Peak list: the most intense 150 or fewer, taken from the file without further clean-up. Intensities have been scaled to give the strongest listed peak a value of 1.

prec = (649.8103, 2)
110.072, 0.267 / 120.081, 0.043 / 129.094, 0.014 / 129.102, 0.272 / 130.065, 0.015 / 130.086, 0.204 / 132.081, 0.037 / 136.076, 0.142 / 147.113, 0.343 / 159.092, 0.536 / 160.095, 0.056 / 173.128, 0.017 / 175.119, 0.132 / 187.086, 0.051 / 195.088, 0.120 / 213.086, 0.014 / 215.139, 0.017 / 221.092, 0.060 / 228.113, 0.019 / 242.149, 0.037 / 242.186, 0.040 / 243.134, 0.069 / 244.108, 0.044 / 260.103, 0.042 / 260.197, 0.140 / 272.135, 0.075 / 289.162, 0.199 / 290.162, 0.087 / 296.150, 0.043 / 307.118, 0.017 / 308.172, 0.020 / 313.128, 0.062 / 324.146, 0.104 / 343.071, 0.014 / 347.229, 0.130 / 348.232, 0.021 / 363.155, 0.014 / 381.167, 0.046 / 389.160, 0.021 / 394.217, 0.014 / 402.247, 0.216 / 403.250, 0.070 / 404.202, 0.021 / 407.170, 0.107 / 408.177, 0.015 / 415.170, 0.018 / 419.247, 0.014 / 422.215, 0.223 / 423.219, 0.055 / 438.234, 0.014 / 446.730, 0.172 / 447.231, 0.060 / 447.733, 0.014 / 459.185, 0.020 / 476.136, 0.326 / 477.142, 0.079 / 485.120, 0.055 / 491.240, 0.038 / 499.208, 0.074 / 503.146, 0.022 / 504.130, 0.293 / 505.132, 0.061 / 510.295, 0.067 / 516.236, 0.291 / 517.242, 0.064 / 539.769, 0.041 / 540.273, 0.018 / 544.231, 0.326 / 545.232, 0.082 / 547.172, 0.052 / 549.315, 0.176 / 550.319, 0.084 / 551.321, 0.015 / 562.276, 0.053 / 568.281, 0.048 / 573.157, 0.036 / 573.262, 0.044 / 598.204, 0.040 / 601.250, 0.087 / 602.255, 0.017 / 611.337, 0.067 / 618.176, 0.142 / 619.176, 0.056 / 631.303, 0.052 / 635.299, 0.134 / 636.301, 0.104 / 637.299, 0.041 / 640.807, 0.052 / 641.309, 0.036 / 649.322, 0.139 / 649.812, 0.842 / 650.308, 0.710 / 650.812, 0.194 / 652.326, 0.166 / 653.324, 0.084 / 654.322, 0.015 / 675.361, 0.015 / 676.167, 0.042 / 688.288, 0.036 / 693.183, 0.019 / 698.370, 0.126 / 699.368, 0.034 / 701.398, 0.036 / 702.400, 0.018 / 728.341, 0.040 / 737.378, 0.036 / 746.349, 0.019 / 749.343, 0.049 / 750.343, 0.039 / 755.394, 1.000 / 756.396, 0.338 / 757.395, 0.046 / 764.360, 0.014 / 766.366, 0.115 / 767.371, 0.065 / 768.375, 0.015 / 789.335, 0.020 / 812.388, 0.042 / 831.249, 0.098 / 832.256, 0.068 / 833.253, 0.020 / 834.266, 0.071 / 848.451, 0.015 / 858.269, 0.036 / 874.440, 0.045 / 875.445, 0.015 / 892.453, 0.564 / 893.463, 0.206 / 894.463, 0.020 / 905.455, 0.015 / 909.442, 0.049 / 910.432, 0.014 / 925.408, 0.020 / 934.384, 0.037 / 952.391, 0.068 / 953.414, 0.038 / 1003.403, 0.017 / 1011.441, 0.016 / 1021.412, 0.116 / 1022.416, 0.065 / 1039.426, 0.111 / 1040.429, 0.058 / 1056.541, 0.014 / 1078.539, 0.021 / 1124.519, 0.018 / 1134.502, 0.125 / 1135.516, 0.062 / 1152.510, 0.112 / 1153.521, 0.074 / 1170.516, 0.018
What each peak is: {"147.113": "y1", "260.197": "y2", "347.229": "y3", "510.295": "y4", "611.337": "y5", "698.370": "y6", "755.394": "y7", "892.453": "y8", "446.730": "y8^2", "1078.539": "y9", "539.769": "y9^2", "568.281": "y10^2", "221.092": "b2", "407.170": "b3", "544.231": "b4", "601.250": "b5", "688.288": "b6", "789.335": "b7", "952.391": "b8", "1039.426": "b9", "1152.510": "b10", "129.102": "y1-H2O", "130.086": "y1-NH3", "242.186": "y2-H2O", "737.378": "y7-H2O", "874.440": "y8-H2O", "389.160": "b3-H2O", "934.384": "b8-H2O", "1021.412": "b9-H2O", "1134.502": "b10-H2O", "516.236": "a4", "1124.519": "a10", "640.807": "prec-H2O^2", "649.812": "prec^2", "195.088": "internal HG", "244.108": "internal GW", "296.150": "internal WH-CO", "324.146": "internal WH", "381.167": "internal GWH", "110.072": "imm(H)", "136.076": "imm(Y)", "159.092": "imm(W)", "160.095": "imm(W)+i", "348.232": "y3+i", "408.177": "b3+i", "447.231": "y8^2+i", "447.733": "y8^2+2i", "517.242": "a4+i", "540.273": "y9^2+i", "545.232": "b4+i", "602.255": "b5+i", "641.309": "prec-H2O^2+i", "650.308": "prec^2+i", "650.812": "prec^2+2i", "699.368": "y6+i", "756.396": "y7+i", "757.395": "y7+2i", "875.445": "y8-H2O+i", "893.463": "y8+i", "894.463": "y8+2i", "1022.416": "b9-H2O+i", "1040.429": "b9+i", "1153.521": "b10+i"}
Peptide call: YGWHGSTYSLK (99%)
Molecular formula: C61H83N15O17 | Calculated mass: 1297.6091 Da | Share of listed intensity explained: 64% | Backbone bonds with an ion: 10 of 10 | From protein: Angiopoietin-related protein 7 (ANGPTL7, O43827) | Position in protein: 323-333 | Order taken from the database: none

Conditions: The sample derives from Homo sapiens. Precursor fragmentation: HCD.